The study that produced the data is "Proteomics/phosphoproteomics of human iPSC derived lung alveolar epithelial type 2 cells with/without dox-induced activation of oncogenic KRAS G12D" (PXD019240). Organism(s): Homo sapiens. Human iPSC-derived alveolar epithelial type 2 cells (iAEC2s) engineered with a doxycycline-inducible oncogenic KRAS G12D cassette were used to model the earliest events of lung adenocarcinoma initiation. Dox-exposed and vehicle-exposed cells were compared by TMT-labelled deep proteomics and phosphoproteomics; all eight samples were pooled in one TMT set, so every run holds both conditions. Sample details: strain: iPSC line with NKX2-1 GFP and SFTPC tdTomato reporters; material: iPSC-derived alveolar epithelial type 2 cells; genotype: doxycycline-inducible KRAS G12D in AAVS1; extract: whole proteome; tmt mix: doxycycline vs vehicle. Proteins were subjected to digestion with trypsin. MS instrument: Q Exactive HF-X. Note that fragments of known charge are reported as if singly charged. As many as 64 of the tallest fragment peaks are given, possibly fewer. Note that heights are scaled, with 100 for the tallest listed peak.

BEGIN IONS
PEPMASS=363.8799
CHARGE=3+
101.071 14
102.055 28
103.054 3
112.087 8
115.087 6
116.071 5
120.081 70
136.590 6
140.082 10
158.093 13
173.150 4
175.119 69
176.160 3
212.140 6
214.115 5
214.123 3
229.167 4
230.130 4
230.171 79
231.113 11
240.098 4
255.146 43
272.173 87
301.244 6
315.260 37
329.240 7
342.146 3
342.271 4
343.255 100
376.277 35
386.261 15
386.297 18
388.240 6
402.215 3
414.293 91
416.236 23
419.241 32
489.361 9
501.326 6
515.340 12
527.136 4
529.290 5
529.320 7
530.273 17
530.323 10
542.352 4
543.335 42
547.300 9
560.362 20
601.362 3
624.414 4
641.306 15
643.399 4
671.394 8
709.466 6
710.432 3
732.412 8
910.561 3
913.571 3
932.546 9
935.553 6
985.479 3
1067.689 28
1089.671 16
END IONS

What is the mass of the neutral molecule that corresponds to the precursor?
Take the m/z, subtract 1.00728, multiply what remains by 3, and you get 1088.618 Da.

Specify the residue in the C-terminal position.
Residue: arginine (R).

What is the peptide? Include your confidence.
  [+229.1629]-LAEQFPR (0.95)

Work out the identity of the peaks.
175.119 -> y1 | 272.173 -> y2 | 136.590 -> y2²⁺ | 419.241 -> y3 | 547.300 -> y4 | 343.255 -> b1 | 414.293 -> b2 | 543.335 -> b3 | 671.394 -> b4 | 158.093 -> y1-NH3 | 255.146 -> y2-NH3 | 402.215 -> y3-NH3 | 529.290 -> y4-H2O | 530.273 -> y4-NH3 | 315.260 -> a1 | 386.297 -> a2 | 515.340 -> a3 | 643.399 -> a4 | 101.071 -> Imm-Q | 102.055 -> Imm-E | 112.087 -> Imm-R-NH3 | 120.081 -> Imm-F | 230.171 -> intact tag

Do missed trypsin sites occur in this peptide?
No missed cleavages.

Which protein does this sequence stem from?
Transcription factor BTF3 homolog 4 (BTF3L4, Q96K17), residues 116 to 122.

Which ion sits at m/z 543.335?
m/z 543.335 is due to b3, that is, the first 3 residues (LAE), charge 1+.